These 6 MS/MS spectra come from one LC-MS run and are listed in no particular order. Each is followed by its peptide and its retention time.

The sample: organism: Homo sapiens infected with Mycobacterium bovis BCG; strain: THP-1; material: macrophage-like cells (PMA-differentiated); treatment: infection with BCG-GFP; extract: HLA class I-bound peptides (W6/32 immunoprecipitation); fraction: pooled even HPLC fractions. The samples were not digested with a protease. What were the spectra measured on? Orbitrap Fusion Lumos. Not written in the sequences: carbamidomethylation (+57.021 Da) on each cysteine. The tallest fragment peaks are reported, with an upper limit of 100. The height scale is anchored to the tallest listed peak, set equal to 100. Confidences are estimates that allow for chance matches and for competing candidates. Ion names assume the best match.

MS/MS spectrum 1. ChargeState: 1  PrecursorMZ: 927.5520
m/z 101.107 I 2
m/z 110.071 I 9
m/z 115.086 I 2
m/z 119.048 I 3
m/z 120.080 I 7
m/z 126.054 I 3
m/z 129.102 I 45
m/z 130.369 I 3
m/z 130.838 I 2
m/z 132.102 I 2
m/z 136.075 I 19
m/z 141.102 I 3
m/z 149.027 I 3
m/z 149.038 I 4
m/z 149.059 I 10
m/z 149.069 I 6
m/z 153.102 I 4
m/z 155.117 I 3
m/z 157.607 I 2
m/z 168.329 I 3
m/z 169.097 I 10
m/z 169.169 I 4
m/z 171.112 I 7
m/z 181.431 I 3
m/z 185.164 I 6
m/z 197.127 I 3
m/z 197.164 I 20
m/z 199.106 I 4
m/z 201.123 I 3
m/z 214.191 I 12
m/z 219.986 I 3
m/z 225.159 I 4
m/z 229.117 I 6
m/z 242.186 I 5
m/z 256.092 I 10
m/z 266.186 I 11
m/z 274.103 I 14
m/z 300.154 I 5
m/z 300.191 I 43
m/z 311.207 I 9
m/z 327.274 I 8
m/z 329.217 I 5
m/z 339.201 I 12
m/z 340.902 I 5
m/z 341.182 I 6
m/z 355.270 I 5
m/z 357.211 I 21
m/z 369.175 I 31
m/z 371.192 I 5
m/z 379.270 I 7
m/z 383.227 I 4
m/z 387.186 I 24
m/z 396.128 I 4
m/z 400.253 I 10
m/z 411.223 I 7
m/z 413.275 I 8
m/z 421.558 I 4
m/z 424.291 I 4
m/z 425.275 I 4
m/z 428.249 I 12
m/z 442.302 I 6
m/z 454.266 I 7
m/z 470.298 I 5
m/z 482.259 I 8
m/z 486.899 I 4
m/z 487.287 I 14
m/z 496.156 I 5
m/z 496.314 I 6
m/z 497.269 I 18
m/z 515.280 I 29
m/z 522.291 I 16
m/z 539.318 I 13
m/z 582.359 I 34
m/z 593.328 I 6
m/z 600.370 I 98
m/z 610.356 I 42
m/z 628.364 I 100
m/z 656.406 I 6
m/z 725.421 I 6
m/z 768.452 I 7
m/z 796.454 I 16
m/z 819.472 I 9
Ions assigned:
y1 +L	132.10
y3 +PA	300.19
y4 +L	413.28
y5 +G	470.30
b2 +KI	242.19
b3 +S	329.22
b5 +EG	515.28
b6 +L	628.36
b7 +P	725.42
b8 +A	796.45
b5-H2O	497.27
b6-H2O	610.36
a1	101.11
a2	214.19
a5	487.29
a6	600.37
internal SEG-H2O	256.09
internal SEG	274.10
internal EGL	300.15
internal GLPA	339.20
internal ISEG	387.19
ID: KISEGLPAL, 0.85 / LKADSIPAL, 0.15
RT (min): 64.4

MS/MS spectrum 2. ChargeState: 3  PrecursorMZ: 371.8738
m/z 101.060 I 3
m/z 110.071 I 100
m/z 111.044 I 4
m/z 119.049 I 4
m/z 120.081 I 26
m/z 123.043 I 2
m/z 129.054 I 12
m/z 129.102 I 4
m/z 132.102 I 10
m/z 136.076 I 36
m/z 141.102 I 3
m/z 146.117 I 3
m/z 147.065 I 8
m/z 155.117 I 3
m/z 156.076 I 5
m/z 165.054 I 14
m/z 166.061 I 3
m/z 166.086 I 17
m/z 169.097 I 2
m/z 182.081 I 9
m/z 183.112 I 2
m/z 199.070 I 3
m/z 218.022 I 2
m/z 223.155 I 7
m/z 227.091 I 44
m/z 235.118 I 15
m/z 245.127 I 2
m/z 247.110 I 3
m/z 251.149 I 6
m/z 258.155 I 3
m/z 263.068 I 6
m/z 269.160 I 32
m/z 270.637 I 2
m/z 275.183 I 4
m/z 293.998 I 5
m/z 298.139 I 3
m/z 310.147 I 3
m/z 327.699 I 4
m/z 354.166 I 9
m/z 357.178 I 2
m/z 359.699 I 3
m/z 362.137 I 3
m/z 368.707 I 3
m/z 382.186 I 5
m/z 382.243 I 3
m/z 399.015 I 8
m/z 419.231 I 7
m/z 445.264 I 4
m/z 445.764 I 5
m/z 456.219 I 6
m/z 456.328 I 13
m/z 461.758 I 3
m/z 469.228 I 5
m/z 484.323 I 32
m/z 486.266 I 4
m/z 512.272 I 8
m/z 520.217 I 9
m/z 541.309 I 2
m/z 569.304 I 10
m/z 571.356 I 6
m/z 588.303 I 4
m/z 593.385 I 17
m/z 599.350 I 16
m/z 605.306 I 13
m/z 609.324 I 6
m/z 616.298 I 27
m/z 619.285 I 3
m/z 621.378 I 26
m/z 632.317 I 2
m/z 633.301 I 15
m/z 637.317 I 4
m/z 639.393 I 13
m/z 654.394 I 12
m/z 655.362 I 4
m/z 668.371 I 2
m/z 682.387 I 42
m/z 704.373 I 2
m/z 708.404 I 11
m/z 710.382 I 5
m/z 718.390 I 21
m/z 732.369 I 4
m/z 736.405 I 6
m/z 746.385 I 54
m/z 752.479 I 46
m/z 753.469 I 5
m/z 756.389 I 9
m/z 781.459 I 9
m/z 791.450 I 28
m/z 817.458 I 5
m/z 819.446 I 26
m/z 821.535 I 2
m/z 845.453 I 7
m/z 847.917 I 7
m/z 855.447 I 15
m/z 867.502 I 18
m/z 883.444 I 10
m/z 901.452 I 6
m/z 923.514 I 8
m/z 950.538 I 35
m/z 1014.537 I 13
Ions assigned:
y1 +I	132.10
y2 +H	269.16
y3 +L	382.24
y6 +TRI	752.48
y7 +D	867.50
y8 +M(ox)	1014.54
b2 +VM(ox)	247.11
b3 +D	362.14
b5 +TR	619.29
b5²⁺	310.15
b6 +I	732.37
b7 +L	845.45
y2-H2O	251.15
y8-CH4SO	950.54
b2-CH4SO	183.11
b3-CH4SO	298.14
b6-CH4SO	668.37
b7-CH4SO	781.46
a6	704.37
a7	817.46
internal TRIL	484.32
internal DTRI	486.27
internal M(ox)DTR	520.22
imm(H)	110.07
ID: VM(ox)DTRILHI, 0.99
RT (min): 47.3

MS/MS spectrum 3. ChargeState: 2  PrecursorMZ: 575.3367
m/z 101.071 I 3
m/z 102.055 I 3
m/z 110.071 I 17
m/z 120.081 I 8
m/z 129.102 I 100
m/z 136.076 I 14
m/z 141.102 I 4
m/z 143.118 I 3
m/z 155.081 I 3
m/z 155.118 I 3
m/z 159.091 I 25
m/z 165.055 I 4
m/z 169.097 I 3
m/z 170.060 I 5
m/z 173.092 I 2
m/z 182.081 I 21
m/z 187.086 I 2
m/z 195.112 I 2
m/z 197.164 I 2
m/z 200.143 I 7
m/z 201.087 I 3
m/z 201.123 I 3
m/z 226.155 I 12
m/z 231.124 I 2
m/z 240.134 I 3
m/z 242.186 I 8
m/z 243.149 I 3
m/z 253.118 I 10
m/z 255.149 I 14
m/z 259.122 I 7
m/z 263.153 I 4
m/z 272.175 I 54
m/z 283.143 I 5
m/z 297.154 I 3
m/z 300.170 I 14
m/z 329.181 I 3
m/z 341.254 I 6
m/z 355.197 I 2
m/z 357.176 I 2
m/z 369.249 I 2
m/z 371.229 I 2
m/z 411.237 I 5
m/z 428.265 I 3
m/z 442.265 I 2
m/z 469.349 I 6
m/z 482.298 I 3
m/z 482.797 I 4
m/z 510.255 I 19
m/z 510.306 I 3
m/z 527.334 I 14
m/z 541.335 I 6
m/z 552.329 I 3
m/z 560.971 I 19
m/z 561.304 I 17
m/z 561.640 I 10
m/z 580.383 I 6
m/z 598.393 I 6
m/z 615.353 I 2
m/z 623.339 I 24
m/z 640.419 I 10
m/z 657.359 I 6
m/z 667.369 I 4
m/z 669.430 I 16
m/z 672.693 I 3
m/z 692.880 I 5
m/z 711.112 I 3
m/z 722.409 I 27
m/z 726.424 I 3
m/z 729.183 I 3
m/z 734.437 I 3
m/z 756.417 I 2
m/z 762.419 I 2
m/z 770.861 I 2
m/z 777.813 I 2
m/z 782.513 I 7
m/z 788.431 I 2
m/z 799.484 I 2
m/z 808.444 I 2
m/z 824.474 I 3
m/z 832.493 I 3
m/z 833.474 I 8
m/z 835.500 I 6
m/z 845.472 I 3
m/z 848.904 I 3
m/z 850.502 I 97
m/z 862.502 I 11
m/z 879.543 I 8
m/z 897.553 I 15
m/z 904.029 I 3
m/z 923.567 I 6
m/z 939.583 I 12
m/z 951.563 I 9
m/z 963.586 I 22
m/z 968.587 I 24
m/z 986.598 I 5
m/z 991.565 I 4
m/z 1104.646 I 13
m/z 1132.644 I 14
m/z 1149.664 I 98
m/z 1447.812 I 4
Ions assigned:
y1 +Y	182.08
y2 +A	253.12
y4 +KE	510.26
y5 +I	623.34
y6 +V	722.41
y7 +K	850.50
y8 +L	963.59
y8²⁺	482.30
b2 +WL	300.17
b3 +K	428.27
b4 +V	527.33
b5 +I	640.42
b7 +KE	897.55
b8 +A	968.59
y7-H2O	832.49
y7-NH3	833.47
b3-NH3	411.24
b4-NH3	510.31
b7-H2O	879.54
b8-NH3	951.56
a2	272.18
precursor	1149.66
internal EA-CO	173.09
internal EA	201.09
internal LK	242.19
internal KEA	329.18
internal LKV	341.25
internal IKE	371.23
internal IKEA	442.27
internal KVIK	469.35
imm(E)	102.06
imm(Y)	136.08
imm(W)	159.09
ID: WLKVIKEAY, 0.99
RT (min): 50.8

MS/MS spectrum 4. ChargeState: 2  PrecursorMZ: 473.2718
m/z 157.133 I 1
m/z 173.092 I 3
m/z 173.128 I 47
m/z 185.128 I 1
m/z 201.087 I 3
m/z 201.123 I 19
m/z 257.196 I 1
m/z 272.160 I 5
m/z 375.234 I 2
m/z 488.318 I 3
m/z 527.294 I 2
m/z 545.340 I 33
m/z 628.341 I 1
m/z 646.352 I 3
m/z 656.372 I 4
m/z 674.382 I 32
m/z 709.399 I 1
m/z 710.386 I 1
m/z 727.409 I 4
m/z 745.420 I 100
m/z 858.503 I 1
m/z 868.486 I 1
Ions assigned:
y3 +RTV	375.23
y4 +L	488.32
y5 +G	545.34
y6 +E	674.38
y7 +A	745.42
y8 +L	858.50
b2 +SL	201.12
b3 +A	272.16
b7	727.41
y6-H2O	656.37
b7-H2O	709.40
b7-NH3	710.39
a2	173.13
internal LA-CO	157.13
internal AE-CO	173.09
internal LA	185.13
internal AE	201.09
ID: SLAEGLRTV, 0.99
RT (min): 49.4

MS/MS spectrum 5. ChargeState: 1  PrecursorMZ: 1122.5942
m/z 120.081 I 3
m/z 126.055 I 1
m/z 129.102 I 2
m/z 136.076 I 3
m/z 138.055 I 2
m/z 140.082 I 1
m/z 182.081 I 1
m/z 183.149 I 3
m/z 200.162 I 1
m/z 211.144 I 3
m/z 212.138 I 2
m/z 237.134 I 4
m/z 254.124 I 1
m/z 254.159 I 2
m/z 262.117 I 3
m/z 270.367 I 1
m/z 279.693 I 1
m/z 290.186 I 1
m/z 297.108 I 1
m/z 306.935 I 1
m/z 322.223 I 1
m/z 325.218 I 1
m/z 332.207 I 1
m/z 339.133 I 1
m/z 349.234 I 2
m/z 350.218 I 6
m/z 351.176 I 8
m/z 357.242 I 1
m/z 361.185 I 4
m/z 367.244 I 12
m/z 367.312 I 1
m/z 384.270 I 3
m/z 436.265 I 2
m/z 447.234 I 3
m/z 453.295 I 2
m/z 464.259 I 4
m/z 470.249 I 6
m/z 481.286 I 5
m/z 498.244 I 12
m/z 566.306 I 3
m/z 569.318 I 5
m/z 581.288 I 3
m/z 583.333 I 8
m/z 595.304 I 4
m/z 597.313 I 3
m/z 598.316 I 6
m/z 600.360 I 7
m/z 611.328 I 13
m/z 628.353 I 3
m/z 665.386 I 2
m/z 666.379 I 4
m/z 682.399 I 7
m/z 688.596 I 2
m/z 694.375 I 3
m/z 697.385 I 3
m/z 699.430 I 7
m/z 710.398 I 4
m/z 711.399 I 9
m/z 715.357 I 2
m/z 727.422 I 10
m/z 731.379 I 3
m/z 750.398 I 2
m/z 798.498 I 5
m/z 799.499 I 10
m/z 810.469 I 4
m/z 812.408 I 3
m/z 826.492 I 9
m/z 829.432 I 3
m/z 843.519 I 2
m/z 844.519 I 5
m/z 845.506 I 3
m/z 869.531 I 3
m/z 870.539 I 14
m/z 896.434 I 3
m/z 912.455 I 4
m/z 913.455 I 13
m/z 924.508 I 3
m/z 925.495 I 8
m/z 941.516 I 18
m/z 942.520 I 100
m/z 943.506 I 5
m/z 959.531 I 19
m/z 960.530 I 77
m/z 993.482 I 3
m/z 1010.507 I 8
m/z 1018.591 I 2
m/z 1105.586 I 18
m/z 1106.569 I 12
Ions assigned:
y1 +Y	182.08
y2 +D	297.11
y7	912.46
b2 +LP	211.14
b3 +R	367.24
b4 +N	481.29
b5 +F	628.35
b6 +V	727.42
b7 +V	826.49
b8 +D	941.52
b4-NH3	464.26
b5-NH3	611.33
b6-NH3	710.40
a2	183.15
a4	453.30
a5	600.36
a6	699.43
a7	798.50
internal NFV	361.19
imm(F)	120.08
imm(Y)	136.08
ID: LPRNFVVDY, 0.99
RT (min): 62.7

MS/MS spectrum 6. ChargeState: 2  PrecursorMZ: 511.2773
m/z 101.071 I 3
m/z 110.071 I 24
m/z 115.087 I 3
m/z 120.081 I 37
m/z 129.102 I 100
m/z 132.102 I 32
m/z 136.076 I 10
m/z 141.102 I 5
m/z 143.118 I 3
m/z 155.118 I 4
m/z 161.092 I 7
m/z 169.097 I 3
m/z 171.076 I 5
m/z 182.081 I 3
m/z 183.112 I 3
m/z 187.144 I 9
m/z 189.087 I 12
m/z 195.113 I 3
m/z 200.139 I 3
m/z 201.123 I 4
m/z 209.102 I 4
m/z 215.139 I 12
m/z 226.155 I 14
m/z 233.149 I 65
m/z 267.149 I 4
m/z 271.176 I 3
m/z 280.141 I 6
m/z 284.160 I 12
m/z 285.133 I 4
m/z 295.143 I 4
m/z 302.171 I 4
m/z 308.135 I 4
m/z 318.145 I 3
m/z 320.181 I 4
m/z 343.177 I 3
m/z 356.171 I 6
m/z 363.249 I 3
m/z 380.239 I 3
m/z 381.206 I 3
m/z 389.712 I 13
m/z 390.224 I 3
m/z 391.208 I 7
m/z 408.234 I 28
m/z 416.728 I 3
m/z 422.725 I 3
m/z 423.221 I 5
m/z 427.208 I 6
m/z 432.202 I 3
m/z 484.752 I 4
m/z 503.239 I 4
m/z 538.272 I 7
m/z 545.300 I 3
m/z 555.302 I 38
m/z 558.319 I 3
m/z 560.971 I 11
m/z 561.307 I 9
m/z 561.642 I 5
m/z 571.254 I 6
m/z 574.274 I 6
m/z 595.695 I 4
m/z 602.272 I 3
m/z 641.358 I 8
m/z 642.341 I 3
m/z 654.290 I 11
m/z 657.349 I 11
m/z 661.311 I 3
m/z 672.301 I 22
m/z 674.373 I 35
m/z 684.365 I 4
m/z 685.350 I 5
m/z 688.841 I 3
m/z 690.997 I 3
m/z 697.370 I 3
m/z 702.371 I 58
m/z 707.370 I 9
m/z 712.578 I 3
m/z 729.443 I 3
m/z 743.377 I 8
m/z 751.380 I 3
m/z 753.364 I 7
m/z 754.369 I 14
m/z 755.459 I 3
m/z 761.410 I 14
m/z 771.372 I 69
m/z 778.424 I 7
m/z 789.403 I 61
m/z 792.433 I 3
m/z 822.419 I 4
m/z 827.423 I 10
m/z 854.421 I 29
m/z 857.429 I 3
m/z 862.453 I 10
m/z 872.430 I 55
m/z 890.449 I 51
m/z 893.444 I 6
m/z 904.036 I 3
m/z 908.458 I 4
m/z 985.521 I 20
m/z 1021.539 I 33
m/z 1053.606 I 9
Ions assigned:
y1 +L	132.10
y2 +T	233.15
y3 +S	320.18
y6 +HFF	751.38
y7 +A	822.42
y8 +A	893.44
b2 +KA	200.14
b3 +A	271.18
b4 +H	408.23
b5 +F	555.30
b6 +F	702.37
b7 +S	789.40
b8 +T	890.45
y2-H2O	215.14
y3-H2O	302.17
b2-NH3	183.11
b4-H2O	390.22
b4-NH3	391.21
b5-NH3	538.27
b6-H2O	684.37
b6-NH3	685.35
b6-NH3²⁺	343.18
a4	380.24
a6	674.37
a7	761.41
a8	862.45
precursor	1021.54
internal ST-CO	161.09
internal ST-H2O	171.08
internal ST	189.09
internal AH	209.10
internal FF-CO	267.15
internal AAH	280.14
internal HF	285.13
internal FF	295.14
internal AHF	356.17
internal AAHF	427.21
internal HFF	432.20
internal AHFF	503.24
imm(H)	110.07
imm(F)	120.08
ID: KAAHFFSTL, 0.99
RT (min): 45.9